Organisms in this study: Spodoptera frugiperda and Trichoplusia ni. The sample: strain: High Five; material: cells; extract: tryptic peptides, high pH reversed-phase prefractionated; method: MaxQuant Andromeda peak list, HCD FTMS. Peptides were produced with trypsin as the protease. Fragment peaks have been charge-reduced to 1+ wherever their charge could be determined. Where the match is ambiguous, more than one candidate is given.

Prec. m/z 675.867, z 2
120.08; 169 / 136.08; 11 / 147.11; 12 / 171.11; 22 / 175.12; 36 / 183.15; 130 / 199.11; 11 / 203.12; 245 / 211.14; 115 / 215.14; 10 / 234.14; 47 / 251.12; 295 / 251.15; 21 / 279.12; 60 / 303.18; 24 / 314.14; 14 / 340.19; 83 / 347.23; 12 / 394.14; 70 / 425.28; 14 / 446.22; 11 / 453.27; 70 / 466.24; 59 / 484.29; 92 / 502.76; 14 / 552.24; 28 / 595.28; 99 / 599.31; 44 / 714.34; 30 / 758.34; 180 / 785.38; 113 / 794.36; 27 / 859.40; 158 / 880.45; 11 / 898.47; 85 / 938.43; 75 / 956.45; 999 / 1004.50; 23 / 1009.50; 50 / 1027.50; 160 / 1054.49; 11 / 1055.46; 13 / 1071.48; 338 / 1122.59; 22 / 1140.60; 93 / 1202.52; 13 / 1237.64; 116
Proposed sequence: IPIEIADN[+0.9840]HISK
Confidence in the match: almost certain
Mods: deamidation on N8; Elemental formula: C60H99N15O20; Monoisotopic mass: 1349.7191 Da; Explained intensity: 30%; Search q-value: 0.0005; Observed mass: 1349.719 Da
Fragment ions:
y9: 1027.50
a2: 183.15
y11: 1237.64
b2: 211.14
y7: 785.38
y10: 1140.60
y4: 484.29
y8: 898.47
internal PIE: 340.19
b4: 453.27
y9-H2O: 1009.50
y2: 234.14
y5: 599.31
y6: 714.34
b9: 1004.50
a4: 425.28
b9^2+: 502.76
y1: 147.11
y3: 347.23
y8-H2O: 880.45